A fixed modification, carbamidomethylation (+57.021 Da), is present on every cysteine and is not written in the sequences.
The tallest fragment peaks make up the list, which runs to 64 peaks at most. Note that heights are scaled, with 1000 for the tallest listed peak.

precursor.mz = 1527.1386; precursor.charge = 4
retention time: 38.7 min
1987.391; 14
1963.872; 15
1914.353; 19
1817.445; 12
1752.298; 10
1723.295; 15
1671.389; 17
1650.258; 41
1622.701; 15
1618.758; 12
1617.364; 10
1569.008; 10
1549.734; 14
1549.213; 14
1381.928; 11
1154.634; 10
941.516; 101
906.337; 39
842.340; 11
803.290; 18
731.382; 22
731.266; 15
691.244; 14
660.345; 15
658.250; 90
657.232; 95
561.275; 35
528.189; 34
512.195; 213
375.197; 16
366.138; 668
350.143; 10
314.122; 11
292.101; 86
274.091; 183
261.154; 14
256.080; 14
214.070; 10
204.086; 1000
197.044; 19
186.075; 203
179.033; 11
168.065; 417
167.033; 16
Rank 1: M(ox)HYDQSQPPYYN(HexNAc5Hex6Fuc1NeuAc3)VTAMNVPIAVWNGGK at M+2
Match confidence: very likely
PTMs: oxidation on M1 and an N-glycan of composition HexNAc5Hex6Fuc1NeuAc3 on N12
Formula: C254H388N44O124S2
Theoretical neutral mass: 6102.4849 Da
Explained intensity: 89%
Bond coverage: 9 of 26
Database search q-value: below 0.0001
Measured neutral mass: 6104.525 Da (M+2 peak)
Order not fixed by the main ion series: M1-Q5, S6-Q7, P8-M16, N17-V18, P19-I20, G25-K27
Peak labels: ox HexNAc = 204.086, ox HexHexNAc = 366.138, ox HexNAc-2H2O = 168.065, ox HexHexNAcFuc = 512.195, ox HexNAc-H2O = 186.075, ox NeuAc-H2O = 274.091, y9 = 941.516, ox HexHexNAcNeuAc = 657.232, ox NeuAc = 292.101, Y1++ = 1650.258, b7 = 906.337, y5 = 561.275, ox Hex2HexNAc = 528.189, y7 = 731.382, y4 = 375.197, Y1+Fuc++ = 1723.295, y6 = 660.345, b5 = 691.244, y3 = 261.154, b7-CH4SO = 842.340, y11 = 1154.634

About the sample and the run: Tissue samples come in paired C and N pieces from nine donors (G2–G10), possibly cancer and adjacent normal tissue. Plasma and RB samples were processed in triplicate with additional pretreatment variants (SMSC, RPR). The peptides come from proteins digested with trypsin. The peptide ions were fragmented by HCD.